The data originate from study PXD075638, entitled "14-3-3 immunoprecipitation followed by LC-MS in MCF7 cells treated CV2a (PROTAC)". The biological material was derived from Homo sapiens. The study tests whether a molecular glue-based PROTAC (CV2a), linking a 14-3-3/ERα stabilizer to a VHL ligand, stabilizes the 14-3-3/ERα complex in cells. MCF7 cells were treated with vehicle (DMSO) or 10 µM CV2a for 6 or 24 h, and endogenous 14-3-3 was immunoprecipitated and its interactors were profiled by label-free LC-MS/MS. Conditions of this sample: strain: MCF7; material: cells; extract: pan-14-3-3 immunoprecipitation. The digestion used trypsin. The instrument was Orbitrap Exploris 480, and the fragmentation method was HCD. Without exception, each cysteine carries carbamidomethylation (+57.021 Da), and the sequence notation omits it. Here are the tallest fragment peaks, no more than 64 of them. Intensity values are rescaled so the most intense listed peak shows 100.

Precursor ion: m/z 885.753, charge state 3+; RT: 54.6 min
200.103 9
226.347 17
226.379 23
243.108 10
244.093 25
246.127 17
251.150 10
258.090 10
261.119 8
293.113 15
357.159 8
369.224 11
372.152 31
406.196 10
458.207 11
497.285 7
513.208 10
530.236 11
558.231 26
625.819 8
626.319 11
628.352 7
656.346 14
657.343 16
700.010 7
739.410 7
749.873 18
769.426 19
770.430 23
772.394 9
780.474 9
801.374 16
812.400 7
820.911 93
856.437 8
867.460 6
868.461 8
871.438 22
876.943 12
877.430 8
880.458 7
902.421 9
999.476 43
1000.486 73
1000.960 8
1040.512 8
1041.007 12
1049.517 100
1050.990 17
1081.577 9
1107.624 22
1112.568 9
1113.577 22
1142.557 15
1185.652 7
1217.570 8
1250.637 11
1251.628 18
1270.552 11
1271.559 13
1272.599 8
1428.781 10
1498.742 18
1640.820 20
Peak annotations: y3 = 369.224 | y5 = 497.285 | y8 = 780.474 | y11 = 1081.577 | y15(2+) = 772.394 | y16 = 1640.820 | y16(2+) = 820.911 | y17(2+) = 871.438 | y20(2+) = 1049.517 | y21(2+) = 1142.557 | b3 = 244.093 | b4 = 372.152 | b5 = 558.231 | y16-NH3(2+) = 812.400 | y20-H2O(2+) = 1040.512 | y20-NH3(2+) = 1041.007 | a5 = 530.236 | int. PCV = 357.159 | int. PCVT = 458.207
Peptide matches:
1. DGAQWPCVTPPNNHGEDLAVGAPPR, probability 0.90
PTMs: only the fixed ones | Formula: C114H171N35O37S | Bond coverage: 10 of 24 | Species: Homo sapiens | Residues the ladder does not order: D1-A3, P6-V8, P11-H14, G15-D17, L18-V20, G21-A22, P23-R25